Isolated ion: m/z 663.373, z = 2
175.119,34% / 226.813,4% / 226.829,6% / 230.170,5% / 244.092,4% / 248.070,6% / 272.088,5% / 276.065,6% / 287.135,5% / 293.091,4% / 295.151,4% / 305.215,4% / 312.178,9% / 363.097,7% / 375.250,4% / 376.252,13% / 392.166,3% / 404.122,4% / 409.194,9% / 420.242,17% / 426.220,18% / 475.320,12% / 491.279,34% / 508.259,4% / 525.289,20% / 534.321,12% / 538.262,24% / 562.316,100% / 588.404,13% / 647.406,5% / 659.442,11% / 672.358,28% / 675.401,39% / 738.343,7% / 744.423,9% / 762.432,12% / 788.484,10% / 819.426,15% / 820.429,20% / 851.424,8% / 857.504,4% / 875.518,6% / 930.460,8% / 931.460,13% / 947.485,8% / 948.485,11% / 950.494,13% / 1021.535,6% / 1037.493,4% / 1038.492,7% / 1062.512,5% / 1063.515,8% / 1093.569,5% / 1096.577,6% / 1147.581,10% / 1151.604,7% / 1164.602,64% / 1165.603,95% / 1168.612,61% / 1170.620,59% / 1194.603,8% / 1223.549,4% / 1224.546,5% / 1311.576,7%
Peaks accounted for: 175.12 (y1); 287.14 (y2-NH3); 305.22 (whole tag); 376.25 (b1); 426.22 (y7++); 475.32 (b2); 538.26 (y4); 588.40 (b3); 659.44 (b4); 738.34 (y6); 788.48 (b5); 851.42 (y7); 857.50 (b6-H2O); 875.52 (b6); 950.49 (y8)
Match: (tmtpro)-AVIAESFER
Match probability: 99%
Modifications: a TMTpro tag on the N-terminus; Molecular formula: C53[13C]7H97N13[15N]2O18; Monoisotopic mass: 1324.7312 Da; Cleavages seen: 7 of 8; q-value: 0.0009; Taxon: Bdellovibrio bacteriovorus; Residues the ladder does not order: F7-E8

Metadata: organism=Bdellovibrio bacteriovorus HD100. Sample details: strain: HD100 and K-12 MG1655; material: cell pellet; genotype: wild type; medium: Ca/HEPES buffer. The digestion used trypsin. Acquired on Orbitrap Fusion Lumos.